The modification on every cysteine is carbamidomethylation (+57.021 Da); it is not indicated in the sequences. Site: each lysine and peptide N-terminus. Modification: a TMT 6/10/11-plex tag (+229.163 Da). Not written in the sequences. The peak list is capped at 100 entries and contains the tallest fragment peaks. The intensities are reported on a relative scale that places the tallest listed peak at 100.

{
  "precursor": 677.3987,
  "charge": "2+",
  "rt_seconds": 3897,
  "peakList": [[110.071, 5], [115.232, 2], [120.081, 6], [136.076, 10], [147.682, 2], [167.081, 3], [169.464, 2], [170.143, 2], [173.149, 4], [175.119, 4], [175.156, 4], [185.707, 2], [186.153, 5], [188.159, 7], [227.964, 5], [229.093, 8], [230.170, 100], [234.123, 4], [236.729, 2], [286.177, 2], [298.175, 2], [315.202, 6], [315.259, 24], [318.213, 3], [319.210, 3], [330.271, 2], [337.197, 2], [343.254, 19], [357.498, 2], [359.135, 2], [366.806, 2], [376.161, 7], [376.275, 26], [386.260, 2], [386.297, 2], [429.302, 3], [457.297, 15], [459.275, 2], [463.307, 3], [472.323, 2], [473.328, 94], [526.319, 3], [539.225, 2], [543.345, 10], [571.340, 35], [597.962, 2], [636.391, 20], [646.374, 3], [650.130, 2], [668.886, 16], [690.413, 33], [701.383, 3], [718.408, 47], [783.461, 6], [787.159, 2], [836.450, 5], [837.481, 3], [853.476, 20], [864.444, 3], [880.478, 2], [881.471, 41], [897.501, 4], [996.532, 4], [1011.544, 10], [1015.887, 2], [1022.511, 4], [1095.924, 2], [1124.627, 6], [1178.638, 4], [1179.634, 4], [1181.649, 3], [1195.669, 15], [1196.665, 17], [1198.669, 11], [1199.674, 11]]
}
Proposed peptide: LNNFYPK (very strong)
Chemical formula: C59[13C]8H102N12[15N]2O15 | Precursor error: -2.2 ppm | Neutral mass: 1352.783 Da | Peptide ends: one end was not made by the enzyme | Stretches of unproven order: none
Peaks accounted for:
- 376.275: y1
- 473.328: y2
- 636.391: y3
- 783.461: y4
- 897.501: y5
- 1011.544: y6
- 343.254: b1
- 457.297: b2
- 571.340: b3
- 718.408: b4
- 881.471: b5
- 880.478: y5-NH3
- 701.383: b4-NH3
- 864.444: b5-NH3
- 315.259: a1
- 429.302: a2
- 543.345: a3
- 690.413: a4
- 853.476: a5
- 668.886: precursor-NH3²⁺
- 229.093: internal NN
- 376.161: internal NNF
- 539.225: internal NNFY
- 120.081: imm(F)
- 136.076: imm(Y)
- 230.170: cleaved tag

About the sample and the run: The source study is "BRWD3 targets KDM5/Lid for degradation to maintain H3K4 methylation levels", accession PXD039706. This sample is of Drosophila melanogaster origin. The sample: material: embryos; time: 18-24 h after egg laying; extract: anti-HA immunoprecipitation; mixed conditions: BRWD3-HA IP and Oregon-R control IP, 3 replicates each. For digestion, trypsin was used. The fragmentation method was HCD, and the measurements were made on Orbitrap Fusion.